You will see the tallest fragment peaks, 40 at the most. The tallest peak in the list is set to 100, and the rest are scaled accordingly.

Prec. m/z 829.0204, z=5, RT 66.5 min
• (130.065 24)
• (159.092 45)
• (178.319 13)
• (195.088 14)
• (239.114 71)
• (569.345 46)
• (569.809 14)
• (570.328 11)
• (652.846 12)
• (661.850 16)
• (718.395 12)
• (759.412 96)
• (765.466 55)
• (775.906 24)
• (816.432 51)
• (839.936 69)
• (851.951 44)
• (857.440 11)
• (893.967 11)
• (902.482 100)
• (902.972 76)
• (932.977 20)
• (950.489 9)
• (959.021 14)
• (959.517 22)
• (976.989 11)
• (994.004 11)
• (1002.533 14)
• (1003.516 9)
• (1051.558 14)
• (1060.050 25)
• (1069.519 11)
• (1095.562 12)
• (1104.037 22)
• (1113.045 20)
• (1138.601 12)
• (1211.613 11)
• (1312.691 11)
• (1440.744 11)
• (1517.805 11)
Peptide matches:
- THPLRPYSVSPSLDQWSADSLTANPTASTSAHPVPPSLR	90%
Elemental formula: C182H282N52O59
Explained intensity: 78%
Bond coverage: 17 of 38
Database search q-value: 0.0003
Source protein: Mitochondrial carrier domain-containing protein (FGENESH: predicted gene_8.403, A0A0K3CJ60)
Fragment matches: 159.092 -> imm. W, 239.114 -> b2, 569.345 -> y5, 569.809 -> b10 2+, 652.846 -> b12-H2O 2+, 661.850 -> b12 2+, 718.395 -> b13 2+, 759.412 -> y15 2+, 765.466 -> y7, 775.906 -> b14 2+, 816.432 -> y16 2+, 839.936 -> b15 2+, 851.951 -> y17 2+, 893.967 -> y18-NH3 2+, 902.482 -> y18 2+, 932.977 -> b16 2+, 959.021 -> y19 2+, 959.517 -> y19 2+ iso1, 1002.533 -> y20 2+, 1060.050 -> y21 2+, 1069.519 -> b19 2+, 1095.562 -> y22 2+, 1104.037 -> b20-H2O 2+, 1113.045 -> b20 2+, 1138.601 -> b10, 1517.805 -> y15

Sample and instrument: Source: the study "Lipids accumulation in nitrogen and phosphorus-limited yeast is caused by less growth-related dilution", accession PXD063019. Species listed for the study: Yarrowia lipolytica and Rhodotorula toruloides. Peptides were produced with trypsin as the protease. Fragmentation | HCD.